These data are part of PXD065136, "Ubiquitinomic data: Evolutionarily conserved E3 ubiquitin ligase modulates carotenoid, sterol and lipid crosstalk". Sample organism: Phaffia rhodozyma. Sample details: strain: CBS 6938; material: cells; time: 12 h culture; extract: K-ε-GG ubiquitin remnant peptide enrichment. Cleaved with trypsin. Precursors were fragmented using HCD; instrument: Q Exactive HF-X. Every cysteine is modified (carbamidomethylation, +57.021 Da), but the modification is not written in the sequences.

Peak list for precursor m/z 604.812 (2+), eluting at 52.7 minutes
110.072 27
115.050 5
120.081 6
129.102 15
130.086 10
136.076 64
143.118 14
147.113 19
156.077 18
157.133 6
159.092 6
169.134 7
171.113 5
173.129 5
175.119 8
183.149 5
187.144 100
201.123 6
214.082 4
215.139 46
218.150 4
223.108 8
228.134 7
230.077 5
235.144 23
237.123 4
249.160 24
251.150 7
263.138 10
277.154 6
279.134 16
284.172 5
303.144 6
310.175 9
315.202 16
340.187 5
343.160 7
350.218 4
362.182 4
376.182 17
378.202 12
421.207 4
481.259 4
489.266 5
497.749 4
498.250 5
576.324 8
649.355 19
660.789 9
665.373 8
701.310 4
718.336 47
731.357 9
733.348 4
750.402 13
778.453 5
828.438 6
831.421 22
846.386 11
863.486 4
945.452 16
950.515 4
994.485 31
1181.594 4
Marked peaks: 147.113 y1, 310.175 y2, 649.355 y5, 750.402 y6, 863.486 y7, 950.515 y8, 115.050 b2, 129.102 y1-H2O, 130.086 y1-NH3, 421.207 y3-H2O, 136.076 imm(Y)
Proposed sequence: GGGSSLTPLEYK
Confidence in the match: 0.99
PTMs: none; Chemical formula: C53H85N13O19; Calculated monoisotopic mass: 1207.6085 Da; Explained intensity: 21%; Cleavages seen: 7 of 11; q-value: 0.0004; Protein match: rRNA processing protein Rrp5 (A0A0F7SEG1); Taxon: Phaffia rhodozyma; Precursor neutral mass: 1207.609 Da; Order not fixed by the main ion series: G3-S4, P8-E10